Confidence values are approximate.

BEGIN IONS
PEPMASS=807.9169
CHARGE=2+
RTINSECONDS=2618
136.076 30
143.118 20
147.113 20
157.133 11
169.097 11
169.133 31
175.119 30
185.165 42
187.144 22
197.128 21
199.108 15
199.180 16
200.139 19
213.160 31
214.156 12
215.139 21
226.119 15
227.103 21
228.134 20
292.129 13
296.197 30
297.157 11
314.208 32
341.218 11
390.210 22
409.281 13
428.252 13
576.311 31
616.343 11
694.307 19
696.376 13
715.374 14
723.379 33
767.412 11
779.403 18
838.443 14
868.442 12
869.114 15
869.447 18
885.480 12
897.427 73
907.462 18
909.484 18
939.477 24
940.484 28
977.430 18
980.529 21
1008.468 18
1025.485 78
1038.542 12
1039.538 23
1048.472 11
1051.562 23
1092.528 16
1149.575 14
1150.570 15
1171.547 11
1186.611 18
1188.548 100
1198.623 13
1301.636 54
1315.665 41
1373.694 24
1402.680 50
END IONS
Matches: {"VITLYQC(pam)FSVSQR": "90%"}
Chemical formula: C72H115N19O21S
Monoisotopic mass: 1613.8236 Da
Error: -2.7 ppm
Matched intensity: 50%
Bonds covered: 9 of 12
Protein: Insulin receptor substrate 4 (IRS4, O14654)
Protein positions: 147-159
Measured neutral mass: 1613.819 Da
Residues the ladder does not order: V1-I2, S9-V10, S11-Q12
Ion assignments: 175.119 [y1]; 390.210 [y3]; 576.311 [y5]; 723.379 [y6]; 897.427 [y7]; 1025.485 [y8]; 1188.548 [y9]; 1301.636 [y10]; 1402.680 [y11]; 213.160 [b2]; 314.208 [b3]; 1039.538 [b8]; 296.197 [b3-H2O]; 409.281 [b4-H2O]; 185.165 [a2]; 187.144 [internal IT-CO]; 197.128 [internal IT-H2O]; 215.139 [internal IT]; 292.129 [internal YQ]; 136.076 [imm(Y)]

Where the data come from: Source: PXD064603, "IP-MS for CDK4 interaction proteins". This one is from Homo sapiens. Experimental condition: strain: HEK-293T; material: cells; genotype: Flag empty vector; treatment: anti-Flag immunoprecipitation; time: 48 h after transfection; extract: Flag M2-agarose pull-down, SDS-PAGE. Protease for the digest: trypsin. Measured on Orbitrap Fusion Lumos (HCD).